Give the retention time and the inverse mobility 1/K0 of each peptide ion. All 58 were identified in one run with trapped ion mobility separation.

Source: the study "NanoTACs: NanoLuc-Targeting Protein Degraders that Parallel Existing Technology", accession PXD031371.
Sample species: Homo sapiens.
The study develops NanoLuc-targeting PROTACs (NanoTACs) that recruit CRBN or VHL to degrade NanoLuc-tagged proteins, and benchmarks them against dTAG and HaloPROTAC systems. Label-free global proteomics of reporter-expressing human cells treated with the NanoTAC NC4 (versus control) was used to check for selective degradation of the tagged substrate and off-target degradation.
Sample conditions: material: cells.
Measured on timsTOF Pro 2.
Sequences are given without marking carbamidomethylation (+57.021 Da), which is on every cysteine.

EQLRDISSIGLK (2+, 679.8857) RT 64.4 min; 1/K0 = 0.964
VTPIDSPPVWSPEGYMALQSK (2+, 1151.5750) RT 99.3 min; 1/K0 = 1.220
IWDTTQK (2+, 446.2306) RT 37.8 min; 1/K0 = 0.780
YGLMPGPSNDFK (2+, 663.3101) RT 72.7 min; 1/K0 = 0.918
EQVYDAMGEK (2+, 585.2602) RT 45.7 min; 1/K0 = 0.866
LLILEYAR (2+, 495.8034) RT 82.4 min; 1/K0 = 0.845
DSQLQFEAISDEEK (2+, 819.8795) RT 74.4 min; 1/K0 = 1.005
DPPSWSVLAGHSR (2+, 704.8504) RT 66.1 min; 1/K0 = 1.002
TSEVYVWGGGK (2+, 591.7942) RT 59.3 min; 1/K0 = 0.857
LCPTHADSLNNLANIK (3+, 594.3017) RT 65.3 min; 1/K0 = 0.823
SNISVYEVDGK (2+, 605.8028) RT 54.3 min; 1/K0 = 0.871
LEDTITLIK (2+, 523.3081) RT 71.8 min; 1/K0 = 0.844
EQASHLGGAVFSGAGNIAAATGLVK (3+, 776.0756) RT 93.2 min; 1/K0 = 1.056
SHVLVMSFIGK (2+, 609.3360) RT 76.3 min; 1/K0 = 0.904
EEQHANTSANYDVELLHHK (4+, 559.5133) RT 47.3 min; 1/K0 = 0.854
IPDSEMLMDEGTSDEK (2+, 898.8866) RT 71.9 min; 1/K0 = 1.051
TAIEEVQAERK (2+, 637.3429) RT 37.6 min; 1/K0 = 0.911
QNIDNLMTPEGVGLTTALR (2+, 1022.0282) RT 97.1 min; 1/K0 = 1.164
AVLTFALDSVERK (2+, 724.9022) RT 81.9 min; 1/K0 = 1.017
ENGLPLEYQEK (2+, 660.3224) RT 59.9 min; 1/K0 = 0.928
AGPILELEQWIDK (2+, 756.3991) RT 106.3 min; 1/K0 = 0.996
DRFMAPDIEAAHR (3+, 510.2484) RT 54.3 min; 1/K0 = 0.791
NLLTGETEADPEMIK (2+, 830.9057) RT 79.1 min; 1/K0 = 1.036
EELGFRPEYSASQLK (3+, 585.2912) RT 68.1 min; 1/K0 = 0.818
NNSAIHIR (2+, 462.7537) RT 13.2 min; 1/K0 = 0.777
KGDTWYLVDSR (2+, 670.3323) RT 62.0 min; 1/K0 = 0.939
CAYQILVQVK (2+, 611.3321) RT 72.8 min; 1/K0 = 0.922
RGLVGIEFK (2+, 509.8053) RT 60.1 min; 1/K0 = 0.867
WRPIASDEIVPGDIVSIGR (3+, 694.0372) RT 95.2 min; 1/K0 = 0.858
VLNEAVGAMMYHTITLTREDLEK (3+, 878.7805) RT 100.3 min; 1/K0 = 1.070
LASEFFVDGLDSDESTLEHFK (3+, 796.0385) RT 101.2 min; 1/K0 = 0.981
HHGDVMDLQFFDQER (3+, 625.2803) RT 81.5 min; 1/K0 = 0.814
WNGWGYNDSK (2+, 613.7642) RT 59.6 min; 1/K0 = 0.861
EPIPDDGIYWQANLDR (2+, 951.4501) RT 91.4 min; 1/K0 = 1.100
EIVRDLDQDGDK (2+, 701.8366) RT 42.8 min; 1/K0 = 0.952
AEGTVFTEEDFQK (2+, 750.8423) RT 66.9 min; 1/K0 = 0.962
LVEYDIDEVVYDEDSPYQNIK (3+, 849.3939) RT 98.1 min; 1/K0 = 1.019
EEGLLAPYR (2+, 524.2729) RT 60.6 min; 1/K0 = 0.845
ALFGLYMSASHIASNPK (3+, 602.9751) RT 86.9 min; 1/K0 = 0.847
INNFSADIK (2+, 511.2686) RT 51.1 min; 1/K0 = 0.818
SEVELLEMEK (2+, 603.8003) RT 72.5 min; 1/K0 = 0.880
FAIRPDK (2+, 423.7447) RT 36.6 min; 1/K0 = 0.752
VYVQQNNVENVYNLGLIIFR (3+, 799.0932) RT 111.1 min; 1/K0 = 1.017
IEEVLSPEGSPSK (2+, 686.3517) RT 52.9 min; 1/K0 = 0.945
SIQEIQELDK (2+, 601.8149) RT 58.9 min; 1/K0 = 0.880
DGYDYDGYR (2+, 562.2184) RT 51.6 min; 1/K0 = 0.869
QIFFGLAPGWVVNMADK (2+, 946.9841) RT 111.0 min; 1/K0 = 1.131
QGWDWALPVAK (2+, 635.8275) RT 94.4 min; 1/K0 = 0.910
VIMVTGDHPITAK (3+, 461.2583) RT 50.8 min; 1/K0 = 0.793
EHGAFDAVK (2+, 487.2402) RT 34.8 min; 1/K0 = 0.823
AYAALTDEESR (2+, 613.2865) RT 45.9 min; 1/K0 = 0.917
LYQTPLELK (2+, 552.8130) RT 68.2 min; 1/K0 = 0.861
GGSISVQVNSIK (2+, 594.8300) RT 55.2 min; 1/K0 = 0.876
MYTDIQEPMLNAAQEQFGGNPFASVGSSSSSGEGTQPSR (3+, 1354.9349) RT 103.5 min; 1/K0 = 1.164
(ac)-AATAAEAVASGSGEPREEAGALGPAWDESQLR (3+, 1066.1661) RT 95.4 min; 1/K0 = 1.101
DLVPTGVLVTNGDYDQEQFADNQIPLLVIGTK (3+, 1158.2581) RT 112.7 min; 1/K0 = 1.098
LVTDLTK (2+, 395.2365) RT 43.7 min; 1/K0 = 0.736
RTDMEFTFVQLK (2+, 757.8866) RT 84.7 min; 1/K0 = 1.025